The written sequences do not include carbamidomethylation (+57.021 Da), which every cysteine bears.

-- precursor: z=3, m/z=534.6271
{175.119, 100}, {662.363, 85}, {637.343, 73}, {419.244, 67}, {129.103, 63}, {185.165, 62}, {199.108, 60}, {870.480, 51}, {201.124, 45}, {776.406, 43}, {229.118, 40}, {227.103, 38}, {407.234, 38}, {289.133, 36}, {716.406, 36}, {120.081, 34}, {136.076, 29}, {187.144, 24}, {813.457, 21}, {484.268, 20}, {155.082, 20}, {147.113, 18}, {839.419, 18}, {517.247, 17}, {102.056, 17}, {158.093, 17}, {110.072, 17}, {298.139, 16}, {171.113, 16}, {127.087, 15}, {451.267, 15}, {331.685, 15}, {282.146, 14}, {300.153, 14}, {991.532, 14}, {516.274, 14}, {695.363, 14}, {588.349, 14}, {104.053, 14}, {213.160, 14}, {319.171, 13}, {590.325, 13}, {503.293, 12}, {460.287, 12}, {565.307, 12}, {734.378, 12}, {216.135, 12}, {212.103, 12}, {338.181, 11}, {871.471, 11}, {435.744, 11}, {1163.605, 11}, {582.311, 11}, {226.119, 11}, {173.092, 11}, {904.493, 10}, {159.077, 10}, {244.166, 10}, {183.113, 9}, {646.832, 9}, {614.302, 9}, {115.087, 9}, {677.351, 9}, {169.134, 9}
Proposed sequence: IVPEATSKNPNLYR
Confidence in the match: near certain
Competing matches: n/a
PTMs: none
Elemental formula: C71H116N20O22
Calculated monoisotopic mass: 1600.8573 Da
Precursor error: +1.3 ppm
Explained intensity: 33%
From protein: UPF0047 domain-containing protein (NCU09013, Q7S0S0)
Position in protein: 155-168
Taxon: Neurospora crassa
Observed mass: 1600.859 Da
Annotated peaks: {"Imm-E": 102.056, "Imm-Y": 136.076, "y1-17": 158.093, "y1": 175.119, "a2": 185.165, "b2": 213.160, "internal PEA": 298.139, "y5(2+)": 331.685, "y2": 338.181, "y3": 451.267, "y4": 565.307, "y10(2+)": 582.311, "y11(2+)": 646.832, "y5": 662.363, "y12(2+)": 695.363, "y6": 776.406, "y7": 904.493, "y8": 991.532, "y10": 1163.605}

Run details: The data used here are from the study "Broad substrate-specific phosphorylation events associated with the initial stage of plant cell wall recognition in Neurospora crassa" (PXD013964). The specimen is from Neurospora crassa. Sample details: strain: FGSC 2489; genotype: wild type; medium: Vogel's salts, pre-grown on 2% sucrose; treatment: D-galacturonic acid + L-rhamnose; dose: 1 mM each; time: 2 minute. Protein cleavage by trypsin. Spectra from Q Exactive.